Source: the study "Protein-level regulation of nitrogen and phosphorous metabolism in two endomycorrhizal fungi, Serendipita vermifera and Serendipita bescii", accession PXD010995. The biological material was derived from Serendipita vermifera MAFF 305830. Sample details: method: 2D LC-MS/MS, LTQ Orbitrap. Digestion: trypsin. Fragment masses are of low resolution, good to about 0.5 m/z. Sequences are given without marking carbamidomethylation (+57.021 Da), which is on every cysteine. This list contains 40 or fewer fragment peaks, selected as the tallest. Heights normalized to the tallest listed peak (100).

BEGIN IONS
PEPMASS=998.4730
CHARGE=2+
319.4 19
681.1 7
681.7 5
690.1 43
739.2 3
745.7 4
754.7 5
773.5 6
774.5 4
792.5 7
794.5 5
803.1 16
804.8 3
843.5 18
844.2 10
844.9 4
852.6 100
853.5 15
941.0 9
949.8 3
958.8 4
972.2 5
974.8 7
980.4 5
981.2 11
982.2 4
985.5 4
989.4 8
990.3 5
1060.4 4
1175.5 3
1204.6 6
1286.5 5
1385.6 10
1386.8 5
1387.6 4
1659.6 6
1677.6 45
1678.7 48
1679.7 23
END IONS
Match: YEVPESVFPRPSSSDGSR
Posterior probability: 0.90
Competing matches: none
Calculated monoisotopic mass: 1994.9334 Da; Precursor error: -1.0 ppm; Intensity explained: 64%; Cleavages seen: 6 of 17; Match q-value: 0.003; Protein match: Probable alpha/beta-glucosidase agdC (M408DRAFT_328656, A0A0C2XLJ6); Residues: 85-102; Measured neutral mass: 1994.931 Da
Peak annotations:
- y16^2+, 852.6
- b15 isotope, 1678.7
- b15, 1677.6
- y13^2+, 690.1
- y3, 319.4
- y16-H2O^2+, 843.5
- y15^2+, 803.1
- y8, 792.5
- y13-H2O^2+, 681.1
- b10, 1204.6
- y14^2+, 754.7
- y11-NH3, 1175.5